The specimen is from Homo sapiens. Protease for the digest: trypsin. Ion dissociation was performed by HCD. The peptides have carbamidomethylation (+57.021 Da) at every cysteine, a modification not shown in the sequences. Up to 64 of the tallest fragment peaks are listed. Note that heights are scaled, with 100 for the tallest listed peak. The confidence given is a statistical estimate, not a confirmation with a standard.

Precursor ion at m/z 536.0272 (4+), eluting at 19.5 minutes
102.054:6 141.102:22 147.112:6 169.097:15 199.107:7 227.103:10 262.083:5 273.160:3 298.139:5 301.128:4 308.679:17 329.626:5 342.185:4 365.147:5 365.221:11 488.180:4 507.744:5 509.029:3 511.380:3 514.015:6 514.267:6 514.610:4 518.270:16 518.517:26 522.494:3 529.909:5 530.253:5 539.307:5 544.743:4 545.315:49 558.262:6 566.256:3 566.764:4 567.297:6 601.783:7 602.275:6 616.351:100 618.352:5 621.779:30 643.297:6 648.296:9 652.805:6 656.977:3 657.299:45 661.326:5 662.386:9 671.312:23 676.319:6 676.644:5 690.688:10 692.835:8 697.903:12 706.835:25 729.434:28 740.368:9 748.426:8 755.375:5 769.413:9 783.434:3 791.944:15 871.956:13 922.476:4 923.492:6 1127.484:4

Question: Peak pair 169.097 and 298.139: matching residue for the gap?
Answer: The distance between the peaks is 129.042, which fits the residue mass of glutamate (E), 129.043.

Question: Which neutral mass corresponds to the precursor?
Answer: (m/z − 1.00728) × 4 = 2140.080 Da.

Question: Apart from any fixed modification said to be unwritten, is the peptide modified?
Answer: No.

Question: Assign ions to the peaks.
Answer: y1 +K 147.112, y5 545.315, y5 2+ 273.160, y6 +A 616.351, y6 2+ 308.679, y7 +I 729.434, y7 2+ 365.221, y13 2+ 662.386, y14 2+ +A 697.903, y15 2+ +T 748.426, y16 2+ +S 791.944, y17 2+ +C 871.956, y18 2+ +T 922.476, y20 3+ +PE 690.688, y20 4+ 518.270, b2 +AP 169.097, b3 +E 298.139, b11 2+ 544.743, b13 2+ +PQ 657.299, b14 2+ +V 706.835, y16-NH3 2+ 783.434, b13-H2O 2+ 648.296, a2 141.102, int PE-CO 199.107, int PE 227.103, int TC 262.083, int GRQ 342.185, int PETC 488.180, imm. E 102.054, y20 4+ 13C 518.517

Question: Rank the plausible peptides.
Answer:
1. APETCSTAGRGPQVIAGGRQK, high, 99%